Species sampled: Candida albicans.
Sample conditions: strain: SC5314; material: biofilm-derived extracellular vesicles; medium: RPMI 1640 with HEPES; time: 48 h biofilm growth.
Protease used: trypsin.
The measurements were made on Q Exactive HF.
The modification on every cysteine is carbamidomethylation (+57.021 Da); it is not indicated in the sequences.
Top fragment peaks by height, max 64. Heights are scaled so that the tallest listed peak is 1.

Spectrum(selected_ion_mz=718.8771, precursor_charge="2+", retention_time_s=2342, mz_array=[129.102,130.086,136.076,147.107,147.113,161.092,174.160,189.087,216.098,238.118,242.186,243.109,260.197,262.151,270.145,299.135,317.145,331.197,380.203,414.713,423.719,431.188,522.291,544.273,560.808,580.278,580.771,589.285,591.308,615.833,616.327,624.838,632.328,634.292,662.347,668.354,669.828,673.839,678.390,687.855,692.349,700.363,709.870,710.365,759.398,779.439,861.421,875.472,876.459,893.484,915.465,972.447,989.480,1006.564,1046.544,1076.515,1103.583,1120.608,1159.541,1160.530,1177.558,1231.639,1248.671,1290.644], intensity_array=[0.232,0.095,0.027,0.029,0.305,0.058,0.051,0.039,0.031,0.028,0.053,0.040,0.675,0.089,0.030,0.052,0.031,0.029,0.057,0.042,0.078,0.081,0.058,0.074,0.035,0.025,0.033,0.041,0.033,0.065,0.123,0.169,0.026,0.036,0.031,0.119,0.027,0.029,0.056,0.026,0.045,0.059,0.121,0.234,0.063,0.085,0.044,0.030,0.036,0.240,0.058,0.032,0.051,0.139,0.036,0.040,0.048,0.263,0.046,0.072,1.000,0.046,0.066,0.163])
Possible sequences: {"TSQNLNTRFDIK": "99%"}
Elemental formula: C61H101N19O21
Error: -1.6 ppm
Measured neutral mass: 1435.740 Da
Marked peaks:
  147.113 y1
  260.197 y2
  522.291 y4
  678.390 y5
  779.439 y6
  893.484 y7
  1006.564 y8
  1120.608 y9
  560.808 y9²⁺
  1248.671 y10
  624.838 y10²⁺
  668.354 y11²⁺
  189.087 b2
  317.145 b3
  431.188 b4
  544.273 b5
  915.465 b8
  1177.558 b10
  589.285 b10²⁺
  1290.644 b11
  129.102 y1-H2O
  130.086 y1-NH3
  242.186 y2-H2O
  875.472 y7-H2O
  876.459 y7-NH3
  1103.583 y9-NH3
  1231.639 y10-NH3
  615.833 y10-H2O²⁺
  616.327 y10-NH3²⁺
  299.135 b3-H2O
  1159.541 b10-H2O
  1160.530 b10-NH3
  580.278 b10-H2O²⁺
  580.771 b10-NH3²⁺
  161.092 a2
  709.870 prec-H2O²⁺
  710.365 prec-NH3²⁺
  216.098 int. SQ
  243.109 int. QN